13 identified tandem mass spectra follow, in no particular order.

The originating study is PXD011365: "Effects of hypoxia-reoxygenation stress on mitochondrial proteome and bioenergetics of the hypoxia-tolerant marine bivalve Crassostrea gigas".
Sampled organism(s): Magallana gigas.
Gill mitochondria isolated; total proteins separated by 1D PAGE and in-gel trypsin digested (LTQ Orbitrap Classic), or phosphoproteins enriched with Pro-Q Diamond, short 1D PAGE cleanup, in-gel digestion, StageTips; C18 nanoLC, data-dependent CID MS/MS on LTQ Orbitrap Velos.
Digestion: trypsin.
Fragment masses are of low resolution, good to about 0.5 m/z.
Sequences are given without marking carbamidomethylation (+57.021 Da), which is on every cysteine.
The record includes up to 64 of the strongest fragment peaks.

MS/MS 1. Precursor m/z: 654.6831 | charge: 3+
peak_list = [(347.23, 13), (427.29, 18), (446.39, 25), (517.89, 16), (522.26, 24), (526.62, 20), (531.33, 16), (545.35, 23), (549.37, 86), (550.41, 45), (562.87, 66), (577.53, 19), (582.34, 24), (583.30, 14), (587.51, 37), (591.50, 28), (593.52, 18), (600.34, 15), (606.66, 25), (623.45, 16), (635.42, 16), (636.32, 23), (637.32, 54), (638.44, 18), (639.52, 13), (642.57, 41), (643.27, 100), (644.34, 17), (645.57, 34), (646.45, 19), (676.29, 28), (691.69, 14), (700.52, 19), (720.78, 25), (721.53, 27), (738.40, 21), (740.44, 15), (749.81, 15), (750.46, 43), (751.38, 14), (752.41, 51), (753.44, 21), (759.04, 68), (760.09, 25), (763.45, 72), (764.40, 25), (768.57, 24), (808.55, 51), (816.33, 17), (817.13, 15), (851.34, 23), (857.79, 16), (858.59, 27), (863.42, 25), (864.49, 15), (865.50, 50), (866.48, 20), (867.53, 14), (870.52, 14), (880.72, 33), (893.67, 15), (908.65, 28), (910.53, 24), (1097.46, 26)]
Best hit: LAQNPVDLNSFSMVVVTK [99%]
Modifications: none
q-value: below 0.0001
Measured neutral mass: 1961.027 Da
Fragment assignments: y3 at 347.23 | y4 at 446.39 | y5 at 545.35 | y6 at 676.29 | y7 at 763.45 | y8 at 910.53 | y14^2+ at 768.57 | b4 at 427.29 | b6 at 623.45 | b7 at 738.40 | b8 at 851.34 | b11^2+ at 600.34 | b14^2+ at 759.04 | b15^2+ at 808.55 | b17^2+ at 908.65 | b11-18^2+ at 591.50 | b13-18^2+ at 700.52 | y7 iso1 at 764.40

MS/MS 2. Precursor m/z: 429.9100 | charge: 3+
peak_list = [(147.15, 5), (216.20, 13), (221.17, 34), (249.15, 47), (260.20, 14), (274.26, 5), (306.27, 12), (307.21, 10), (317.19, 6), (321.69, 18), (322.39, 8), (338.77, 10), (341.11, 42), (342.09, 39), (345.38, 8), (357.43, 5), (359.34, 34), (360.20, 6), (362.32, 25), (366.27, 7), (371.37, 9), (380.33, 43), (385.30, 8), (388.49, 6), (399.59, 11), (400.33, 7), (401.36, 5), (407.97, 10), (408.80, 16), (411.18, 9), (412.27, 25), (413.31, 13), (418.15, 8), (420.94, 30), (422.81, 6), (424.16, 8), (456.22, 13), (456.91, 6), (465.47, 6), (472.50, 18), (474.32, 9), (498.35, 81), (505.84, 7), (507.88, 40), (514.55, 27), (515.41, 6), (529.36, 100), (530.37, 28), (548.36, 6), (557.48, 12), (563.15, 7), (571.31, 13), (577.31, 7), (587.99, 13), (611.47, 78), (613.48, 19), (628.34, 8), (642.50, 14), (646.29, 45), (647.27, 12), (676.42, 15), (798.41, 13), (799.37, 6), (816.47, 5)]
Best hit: SSAVEGDLGLVLK [98%]
Modifications: none
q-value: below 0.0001
Measured neutral mass: 1286.708 Da
Fragment assignments: y2 at 260.20 | y3 at 359.34 | y5 at 529.36 | y6 at 642.50 | y6^2+ at 321.69 | y8^2+ at 407.97 | y11^2+ at 557.48 | b5 at 474.32 | b7 at 646.29 | b8^2+ at 380.33 | b9 at 816.47 | b9^2+ at 408.80 | b10^2+ at 465.47 | b12^2+ at 571.31 | y11-18^2+ at 548.36 | b7-18 at 628.34 | b8-18^2+ at 371.37 | b9-18 at 798.41 | b11-18^2+ at 505.84 | a4 at 317.19 | b5-18 or b10-18^2+ at 456.22 | y9^2+ or y4 at 472.50 | y3 iso1 at 360.20 | y5 iso1 at 530.37 | b7 iso1 at 647.27 | b9-18 iso1 at 799.37

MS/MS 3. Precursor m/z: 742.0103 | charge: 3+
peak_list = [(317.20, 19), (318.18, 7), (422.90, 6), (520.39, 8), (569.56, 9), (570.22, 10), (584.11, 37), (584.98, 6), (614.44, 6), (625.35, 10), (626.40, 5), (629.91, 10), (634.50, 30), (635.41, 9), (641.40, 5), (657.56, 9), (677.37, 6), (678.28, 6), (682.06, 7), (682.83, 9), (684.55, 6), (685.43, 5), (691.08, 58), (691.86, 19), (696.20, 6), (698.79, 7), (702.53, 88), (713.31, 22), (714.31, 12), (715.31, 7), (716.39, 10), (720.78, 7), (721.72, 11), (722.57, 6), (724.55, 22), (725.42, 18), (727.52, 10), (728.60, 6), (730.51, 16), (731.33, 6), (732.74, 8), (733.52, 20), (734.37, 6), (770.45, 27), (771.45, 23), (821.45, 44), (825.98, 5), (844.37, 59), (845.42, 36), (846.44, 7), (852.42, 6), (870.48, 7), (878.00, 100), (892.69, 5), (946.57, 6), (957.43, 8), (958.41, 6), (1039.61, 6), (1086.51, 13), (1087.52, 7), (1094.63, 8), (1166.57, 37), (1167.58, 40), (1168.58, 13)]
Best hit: SSHQANPGEMVEIPLNEDEK [90%]
Modifications: none
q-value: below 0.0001
Measured neutral mass: 2223.009 Da
Fragment assignments: y7 at 844.37 | y8 at 957.43 | y9 at 1086.51 | y19^3+ at 713.31 | b6 at 625.35 | b11^2+ at 570.22 | b13^2+ at 691.08 | b12^2+ or y5 at 634.50 | b6 iso1 at 626.40 | y7 iso1 at 845.42 | y8 iso1 at 958.41 | y9 iso1 at 1087.52

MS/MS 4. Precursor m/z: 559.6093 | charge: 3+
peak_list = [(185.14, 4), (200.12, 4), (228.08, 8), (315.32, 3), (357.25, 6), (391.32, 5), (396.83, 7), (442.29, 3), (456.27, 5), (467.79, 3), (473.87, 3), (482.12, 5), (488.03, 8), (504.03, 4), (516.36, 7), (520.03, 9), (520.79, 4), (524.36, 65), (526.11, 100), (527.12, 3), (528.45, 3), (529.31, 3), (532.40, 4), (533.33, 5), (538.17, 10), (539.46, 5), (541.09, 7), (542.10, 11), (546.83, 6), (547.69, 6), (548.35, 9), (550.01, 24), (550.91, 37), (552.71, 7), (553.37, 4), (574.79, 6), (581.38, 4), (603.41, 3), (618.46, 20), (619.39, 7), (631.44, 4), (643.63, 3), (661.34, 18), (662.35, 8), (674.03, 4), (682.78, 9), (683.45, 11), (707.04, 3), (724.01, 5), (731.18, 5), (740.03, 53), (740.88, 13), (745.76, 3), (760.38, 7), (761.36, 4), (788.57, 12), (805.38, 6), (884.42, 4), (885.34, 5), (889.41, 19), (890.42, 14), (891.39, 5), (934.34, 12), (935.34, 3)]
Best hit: TPNESVQEMGKEVTK [99%]
Modifications: none
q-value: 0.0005
Measured neutral mass: 1675.806 Da
Fragment assignments: y6 at 661.34 | y7^2+ at 396.83 | y10^2+ at 574.79 | y11^2+ at 618.46 | y12^2+ at 682.78 | y13^2+ at 740.03 | y14^2+ at 788.57 | y14^3+ at 526.11 | b4 at 442.29 | b5 at 529.31 | b8 at 885.34 | y6 iso1 at 662.35

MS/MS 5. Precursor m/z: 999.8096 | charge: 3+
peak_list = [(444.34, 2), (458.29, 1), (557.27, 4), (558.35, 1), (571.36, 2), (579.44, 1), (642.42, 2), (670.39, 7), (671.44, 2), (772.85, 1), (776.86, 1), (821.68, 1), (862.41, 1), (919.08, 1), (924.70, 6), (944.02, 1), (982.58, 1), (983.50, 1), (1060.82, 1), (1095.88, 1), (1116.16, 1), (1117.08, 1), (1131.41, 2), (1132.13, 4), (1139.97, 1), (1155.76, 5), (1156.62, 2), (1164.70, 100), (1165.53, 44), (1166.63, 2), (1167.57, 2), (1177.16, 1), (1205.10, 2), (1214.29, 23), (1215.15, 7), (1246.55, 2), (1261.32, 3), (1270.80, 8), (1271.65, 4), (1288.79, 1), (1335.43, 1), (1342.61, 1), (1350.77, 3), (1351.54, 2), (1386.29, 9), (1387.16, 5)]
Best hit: LIACLVPTQDEDVHCNAAQSLCDIVR [90%]
Modifications: only the fixed ones
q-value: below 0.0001
Measured neutral mass: 2996.407 Da
Fragment assignments: y11 at 1246.55 | y20^2+ at 1164.70 | y21^2+ at 1214.29 | y22^2+ at 1270.80 | y23^2+ at 1350.77 | y24^2+ at 1386.29 | b5 at 571.36 | b6 at 670.39 | a6 at 642.42 | b6 iso1 at 671.44

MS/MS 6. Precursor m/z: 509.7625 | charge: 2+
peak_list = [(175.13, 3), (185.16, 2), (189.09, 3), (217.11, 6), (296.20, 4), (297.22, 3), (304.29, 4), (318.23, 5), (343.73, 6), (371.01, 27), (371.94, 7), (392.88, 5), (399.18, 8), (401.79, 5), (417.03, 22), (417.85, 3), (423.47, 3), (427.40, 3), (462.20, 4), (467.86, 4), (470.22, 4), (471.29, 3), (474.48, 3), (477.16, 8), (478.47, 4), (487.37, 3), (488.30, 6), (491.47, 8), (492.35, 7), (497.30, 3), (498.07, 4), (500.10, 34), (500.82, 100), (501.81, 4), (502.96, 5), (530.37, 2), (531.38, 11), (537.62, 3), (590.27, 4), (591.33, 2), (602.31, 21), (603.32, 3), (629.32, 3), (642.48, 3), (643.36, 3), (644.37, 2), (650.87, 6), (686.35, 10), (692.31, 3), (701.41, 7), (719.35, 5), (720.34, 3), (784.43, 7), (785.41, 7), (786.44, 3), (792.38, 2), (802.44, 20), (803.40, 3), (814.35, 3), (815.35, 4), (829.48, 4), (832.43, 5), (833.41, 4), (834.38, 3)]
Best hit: SETVANLER [99%]
Modifications: none
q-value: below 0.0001
Measured neutral mass: 1017.510 Da
Fragment assignments: y1 at 175.13 | y2 at 304.29 | y4 at 531.38 | y6 at 701.41 | y7 at 802.44 | b2 at 217.11 | b3 at 318.23 | b5 at 488.30 | y7-18 at 784.43 | y7-17 at 785.41 | b4-18 at 399.18 | b5-18 at 470.22 | a2 at 189.09 | y5 or b6 at 602.31 | parent-18^2+ at 500.82 | y7-17 iso1 at 786.44 | y7 iso1 at 803.40

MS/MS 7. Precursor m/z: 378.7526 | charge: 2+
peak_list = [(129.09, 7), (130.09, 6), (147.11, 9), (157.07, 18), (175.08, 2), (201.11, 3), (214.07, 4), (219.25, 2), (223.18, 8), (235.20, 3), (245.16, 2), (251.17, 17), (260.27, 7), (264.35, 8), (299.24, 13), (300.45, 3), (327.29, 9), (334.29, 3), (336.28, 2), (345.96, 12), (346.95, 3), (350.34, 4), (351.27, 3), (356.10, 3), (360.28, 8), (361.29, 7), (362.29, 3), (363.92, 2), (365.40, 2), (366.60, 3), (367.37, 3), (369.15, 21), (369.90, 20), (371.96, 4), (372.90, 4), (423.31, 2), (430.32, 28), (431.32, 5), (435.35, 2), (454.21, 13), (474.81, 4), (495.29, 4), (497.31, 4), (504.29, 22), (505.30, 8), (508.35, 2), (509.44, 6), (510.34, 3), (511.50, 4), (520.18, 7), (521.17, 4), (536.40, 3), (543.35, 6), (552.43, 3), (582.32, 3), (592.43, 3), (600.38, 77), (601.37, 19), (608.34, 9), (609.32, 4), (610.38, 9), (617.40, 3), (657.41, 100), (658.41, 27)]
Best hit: VGGIGLIK [99%]
Modifications: none
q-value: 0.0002
Measured neutral mass: 755.491 Da
Fragment assignments: y1 at 147.11 | y2 at 260.27 | y4 at 430.32 | y5 at 543.35 | y6 at 600.38 | y7 at 657.41 | b2 at 157.07 | b3 at 214.07 | b4 at 327.29 | b6 at 497.31 | b7 at 610.38 | b7-18 at 592.43 | a4 at 299.24 | y4 iso1 at 431.32 | y6 iso1 at 601.37 | y7 iso1 at 658.41

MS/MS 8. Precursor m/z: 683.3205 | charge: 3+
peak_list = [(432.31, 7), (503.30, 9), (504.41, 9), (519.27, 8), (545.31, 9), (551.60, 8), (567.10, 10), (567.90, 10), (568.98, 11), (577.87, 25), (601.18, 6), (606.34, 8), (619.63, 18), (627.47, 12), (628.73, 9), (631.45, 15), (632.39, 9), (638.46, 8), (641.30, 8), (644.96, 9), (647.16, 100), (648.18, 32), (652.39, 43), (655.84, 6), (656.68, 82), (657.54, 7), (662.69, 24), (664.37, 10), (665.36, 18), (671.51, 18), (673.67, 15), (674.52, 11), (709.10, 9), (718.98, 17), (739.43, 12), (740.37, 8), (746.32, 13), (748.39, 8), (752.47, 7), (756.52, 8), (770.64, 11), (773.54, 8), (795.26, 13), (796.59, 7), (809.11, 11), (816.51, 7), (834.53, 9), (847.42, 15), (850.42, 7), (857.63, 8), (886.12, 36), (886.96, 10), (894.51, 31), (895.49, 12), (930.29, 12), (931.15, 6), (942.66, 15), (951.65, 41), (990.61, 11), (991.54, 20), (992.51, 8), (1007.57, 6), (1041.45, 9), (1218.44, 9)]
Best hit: VGCDLSYVFCTDGAATAIK [99%]
Modifications: only the fixed ones
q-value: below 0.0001
Source protein: ATP-dependent (S)-NAD(P)H-hydrate dehydratase (A0A8W8LG65)
Species: Magallana gigas
Measured neutral mass: 2046.940 Da
Fragment assignments: y5 at 503.30 | y7 at 631.45 | y8 at 746.32 | y9 at 847.42 | y10 at 1007.57 | y10^2+ at 504.41 | y11^2+ at 577.87 | y12^2+ at 627.47 | y14^2+ at 752.47 | b5 at 545.31 | b7 at 795.26 | b8 at 894.51 | b9 at 1041.45 | b10^2+ at 601.18 | b14^2+ at 773.54 | b18^2+ at 951.65 | y16-18^2+ at 857.63 | b16-18^2+ at 850.42 | b17-18^2+ at 886.12 | y13^2+ or b12^2+ at 709.10 | y15^2+ or b15^2+ at 809.11 | b8 iso1 at 895.49

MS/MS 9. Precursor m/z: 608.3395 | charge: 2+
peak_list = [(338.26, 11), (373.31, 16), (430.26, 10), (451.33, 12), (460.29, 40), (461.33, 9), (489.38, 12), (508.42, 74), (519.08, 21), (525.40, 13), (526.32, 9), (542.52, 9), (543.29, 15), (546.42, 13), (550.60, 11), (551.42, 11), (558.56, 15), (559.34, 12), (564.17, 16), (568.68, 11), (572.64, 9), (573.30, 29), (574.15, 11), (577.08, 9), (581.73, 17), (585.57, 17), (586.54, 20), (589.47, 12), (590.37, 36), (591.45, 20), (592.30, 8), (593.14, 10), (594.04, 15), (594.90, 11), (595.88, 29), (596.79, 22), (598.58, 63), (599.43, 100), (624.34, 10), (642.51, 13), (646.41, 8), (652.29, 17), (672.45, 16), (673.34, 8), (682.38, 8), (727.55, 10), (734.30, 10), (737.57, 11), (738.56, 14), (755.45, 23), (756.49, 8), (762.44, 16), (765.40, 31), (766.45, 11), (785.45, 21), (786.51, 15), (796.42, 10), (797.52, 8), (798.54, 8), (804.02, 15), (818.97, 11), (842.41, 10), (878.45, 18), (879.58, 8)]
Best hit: VTHLIYIGDGK [99%]
Modifications: none
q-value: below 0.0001
Measured neutral mass: 1214.664 Da
Fragment assignments: y5 at 489.38 | y6 at 652.29 | y7 at 765.40 | y8 at 878.45 | y9^2+ at 508.42 | b3 at 338.26 | b4 at 451.33 | b5 at 564.17 | parent-18^2+ at 599.43 | y7 iso1 at 766.45

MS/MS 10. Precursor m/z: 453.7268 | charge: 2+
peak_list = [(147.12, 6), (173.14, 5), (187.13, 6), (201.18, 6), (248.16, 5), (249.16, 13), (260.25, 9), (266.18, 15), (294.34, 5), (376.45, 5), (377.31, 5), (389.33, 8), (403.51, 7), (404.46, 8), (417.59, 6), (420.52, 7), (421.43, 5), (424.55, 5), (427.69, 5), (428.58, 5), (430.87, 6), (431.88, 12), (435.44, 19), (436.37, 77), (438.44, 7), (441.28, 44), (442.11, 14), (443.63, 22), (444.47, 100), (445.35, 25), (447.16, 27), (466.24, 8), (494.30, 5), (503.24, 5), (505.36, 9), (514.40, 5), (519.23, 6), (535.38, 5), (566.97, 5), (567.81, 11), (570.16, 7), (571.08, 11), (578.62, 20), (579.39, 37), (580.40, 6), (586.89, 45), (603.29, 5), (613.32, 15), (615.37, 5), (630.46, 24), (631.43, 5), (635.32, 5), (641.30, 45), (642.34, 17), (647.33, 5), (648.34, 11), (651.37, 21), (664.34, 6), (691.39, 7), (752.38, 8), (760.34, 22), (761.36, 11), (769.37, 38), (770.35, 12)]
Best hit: HQAEFFK [99%]
Modifications: none
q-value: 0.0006
Source protein: cAMP-dependent protein kinase (A0A8W8JS02)
Species: Magallana gigas
Measured neutral mass: 905.439 Da
Fragment assignments: y1 at 147.12 | y2 at 294.34 | y3 at 441.28 | y5 at 641.30 | y6 at 769.37 | b2 at 266.18 | b4 at 466.24 | b5 at 613.32 | b6 at 760.34 | y6-17 at 752.38 | b2-18 at 248.16 | b2-17 at 249.16 | parent-18^2+ at 444.47 | y3 iso1 at 442.11 | y5 iso1 at 642.34 | b6 iso1 at 761.36 | y6 iso1 at 770.35

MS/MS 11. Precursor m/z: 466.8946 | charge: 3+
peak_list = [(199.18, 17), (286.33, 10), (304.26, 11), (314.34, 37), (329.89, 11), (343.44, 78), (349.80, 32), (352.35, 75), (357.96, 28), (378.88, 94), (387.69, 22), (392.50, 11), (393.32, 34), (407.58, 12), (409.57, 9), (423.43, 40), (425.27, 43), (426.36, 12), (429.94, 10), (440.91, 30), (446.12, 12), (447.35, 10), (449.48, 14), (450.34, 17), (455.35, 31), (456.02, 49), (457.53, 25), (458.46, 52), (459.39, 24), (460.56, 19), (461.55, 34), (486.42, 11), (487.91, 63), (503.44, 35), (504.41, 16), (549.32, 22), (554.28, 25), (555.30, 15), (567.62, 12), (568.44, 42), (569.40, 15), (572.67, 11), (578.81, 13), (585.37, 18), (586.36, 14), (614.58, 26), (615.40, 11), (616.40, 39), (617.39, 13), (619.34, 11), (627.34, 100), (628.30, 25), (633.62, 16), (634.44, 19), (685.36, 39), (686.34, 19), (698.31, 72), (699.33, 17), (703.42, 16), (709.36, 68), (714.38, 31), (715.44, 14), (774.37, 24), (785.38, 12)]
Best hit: RLSEVEMEYSR [99%]
Modifications: none
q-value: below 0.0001
Source protein: SLIT-ROBO Rho GTPase-activating protein 1 (CGI_10021472, K1Q0J3)
Species: Magallana gigas
Measured neutral mass: 1397.662 Da
Fragment assignments: y3 at 425.27 | y4 at 554.28 | y5 at 685.36 | y5^2+ at 343.44 | y7^2+ at 457.53 | b4 at 486.42 | b5 at 585.37 | b6 at 714.38 | b6^2+ at 357.96 | b7^2+ at 423.43 | b8^2+ at 487.91 | y3 iso1 at 426.36 | y5 iso1 at 686.34 | b6 iso1 at 715.44

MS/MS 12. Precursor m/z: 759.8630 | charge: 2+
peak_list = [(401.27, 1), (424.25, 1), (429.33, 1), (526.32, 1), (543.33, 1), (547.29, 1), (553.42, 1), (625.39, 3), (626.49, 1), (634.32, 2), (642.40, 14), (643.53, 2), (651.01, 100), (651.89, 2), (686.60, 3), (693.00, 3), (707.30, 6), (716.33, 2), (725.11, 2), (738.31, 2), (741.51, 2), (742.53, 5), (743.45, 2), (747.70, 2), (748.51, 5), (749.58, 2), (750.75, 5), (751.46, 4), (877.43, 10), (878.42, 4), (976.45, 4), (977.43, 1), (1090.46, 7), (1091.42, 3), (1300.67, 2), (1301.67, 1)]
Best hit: FAPINVENSEENR [99%]
Modifications: none
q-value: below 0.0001
Measured neutral mass: 1517.711 Da
Fragment assignments: y4 at 547.29 | y5 at 634.32 | y7 at 877.43 | y8 at 976.45 | y9 at 1090.46 | y11 at 1300.67 | y11^2+ at 651.01 | y12^2+ at 686.60 | b4 at 429.33 | b5 at 543.33 | b6 at 642.40 | b5-17 at 526.32 | b6-17 at 625.39 | b6-17 iso1 at 626.49 | b6 iso1 at 643.53 | y7 iso1 at 878.42 | y8 iso1 at 977.43 | y9 iso1 at 1091.42 | y11 iso1 at 1301.67

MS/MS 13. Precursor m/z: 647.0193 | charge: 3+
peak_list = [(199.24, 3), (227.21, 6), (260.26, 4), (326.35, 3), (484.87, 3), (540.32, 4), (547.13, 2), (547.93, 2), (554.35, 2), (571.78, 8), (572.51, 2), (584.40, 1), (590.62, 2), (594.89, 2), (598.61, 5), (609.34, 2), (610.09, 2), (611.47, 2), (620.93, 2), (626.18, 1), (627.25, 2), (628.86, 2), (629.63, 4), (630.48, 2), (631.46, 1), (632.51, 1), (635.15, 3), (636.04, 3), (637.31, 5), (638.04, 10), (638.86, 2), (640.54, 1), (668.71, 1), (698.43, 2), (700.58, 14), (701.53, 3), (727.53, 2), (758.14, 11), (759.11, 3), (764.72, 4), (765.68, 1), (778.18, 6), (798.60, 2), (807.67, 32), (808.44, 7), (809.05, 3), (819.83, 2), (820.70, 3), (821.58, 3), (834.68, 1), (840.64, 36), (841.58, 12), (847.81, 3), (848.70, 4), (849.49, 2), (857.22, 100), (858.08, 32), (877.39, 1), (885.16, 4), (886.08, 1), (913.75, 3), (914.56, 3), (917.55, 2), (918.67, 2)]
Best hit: LLVVDPETDKYYKDIK [90%]
Modifications: none
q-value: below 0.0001
Measured neutral mass: 1938.036 Da
Fragment assignments: y2 at 260.26 | y11^2+ at 700.58 | y12^2+ at 758.14 | y13^2+ at 807.67 | y14^2+ at 857.22 | y14^3+ at 571.78 | y15^2+ at 913.75 | b2 at 227.21 | b3 at 326.35 | b5 at 540.32 | b14^2+ at 840.64 | a2 at 199.24